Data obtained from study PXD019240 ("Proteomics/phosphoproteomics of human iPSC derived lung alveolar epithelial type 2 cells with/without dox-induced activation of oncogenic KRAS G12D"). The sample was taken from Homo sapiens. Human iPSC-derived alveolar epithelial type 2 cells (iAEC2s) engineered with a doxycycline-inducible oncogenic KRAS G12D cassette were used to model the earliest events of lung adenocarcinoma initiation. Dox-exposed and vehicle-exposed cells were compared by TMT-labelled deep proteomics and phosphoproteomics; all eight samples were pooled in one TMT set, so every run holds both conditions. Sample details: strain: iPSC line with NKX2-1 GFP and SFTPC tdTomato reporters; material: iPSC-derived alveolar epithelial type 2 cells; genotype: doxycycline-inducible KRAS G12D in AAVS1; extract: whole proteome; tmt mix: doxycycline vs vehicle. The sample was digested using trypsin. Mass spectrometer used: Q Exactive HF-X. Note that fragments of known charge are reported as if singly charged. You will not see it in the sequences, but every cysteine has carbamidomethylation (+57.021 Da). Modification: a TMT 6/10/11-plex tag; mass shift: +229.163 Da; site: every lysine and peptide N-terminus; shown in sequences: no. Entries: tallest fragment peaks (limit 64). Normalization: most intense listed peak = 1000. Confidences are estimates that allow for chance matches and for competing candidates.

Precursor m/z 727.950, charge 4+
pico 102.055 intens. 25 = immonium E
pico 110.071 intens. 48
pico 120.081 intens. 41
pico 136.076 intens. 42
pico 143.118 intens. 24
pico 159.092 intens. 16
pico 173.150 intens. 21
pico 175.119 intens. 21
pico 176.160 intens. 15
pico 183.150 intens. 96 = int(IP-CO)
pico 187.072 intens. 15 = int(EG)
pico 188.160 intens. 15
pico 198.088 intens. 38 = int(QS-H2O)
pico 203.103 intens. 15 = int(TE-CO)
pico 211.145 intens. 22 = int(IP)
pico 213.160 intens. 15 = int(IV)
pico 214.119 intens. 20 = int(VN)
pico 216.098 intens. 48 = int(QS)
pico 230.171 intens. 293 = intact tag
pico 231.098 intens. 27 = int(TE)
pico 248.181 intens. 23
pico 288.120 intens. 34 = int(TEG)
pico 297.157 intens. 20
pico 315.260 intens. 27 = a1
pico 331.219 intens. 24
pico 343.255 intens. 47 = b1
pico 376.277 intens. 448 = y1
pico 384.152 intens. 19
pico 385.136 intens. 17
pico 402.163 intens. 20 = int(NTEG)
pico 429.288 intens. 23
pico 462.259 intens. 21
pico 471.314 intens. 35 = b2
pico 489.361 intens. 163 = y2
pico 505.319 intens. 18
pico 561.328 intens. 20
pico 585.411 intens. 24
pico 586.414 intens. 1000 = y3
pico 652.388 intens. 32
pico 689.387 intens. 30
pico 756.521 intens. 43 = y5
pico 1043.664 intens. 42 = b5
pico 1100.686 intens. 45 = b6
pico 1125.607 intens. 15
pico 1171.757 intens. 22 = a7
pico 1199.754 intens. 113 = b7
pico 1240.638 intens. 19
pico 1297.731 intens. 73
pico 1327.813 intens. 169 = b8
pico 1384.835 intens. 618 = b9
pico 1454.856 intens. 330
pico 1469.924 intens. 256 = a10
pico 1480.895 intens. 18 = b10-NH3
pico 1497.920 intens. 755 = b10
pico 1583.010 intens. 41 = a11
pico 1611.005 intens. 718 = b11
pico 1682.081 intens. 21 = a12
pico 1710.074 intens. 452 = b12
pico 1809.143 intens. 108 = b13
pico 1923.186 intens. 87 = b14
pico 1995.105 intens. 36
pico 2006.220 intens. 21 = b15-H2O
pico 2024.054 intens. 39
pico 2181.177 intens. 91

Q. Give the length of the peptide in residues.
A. The peptide is 21 residues long.

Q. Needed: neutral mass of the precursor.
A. 2907.771 Da, calculated as (m/z − 1.00728) × 4.

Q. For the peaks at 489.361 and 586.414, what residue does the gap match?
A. The match is proline (P): gap 97.053, residue mass 97.053.

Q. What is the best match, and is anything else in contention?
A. LQSQKGVQGIIVVNTEGIPIK
Estimated confidence: high, 99%

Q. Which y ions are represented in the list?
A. y1, y2, y3 and y5.

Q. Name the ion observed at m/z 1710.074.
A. The m/z 1710.074 peak is b12, meaning the first 12 residues (LQSQKGVQGIIV), charge 1+.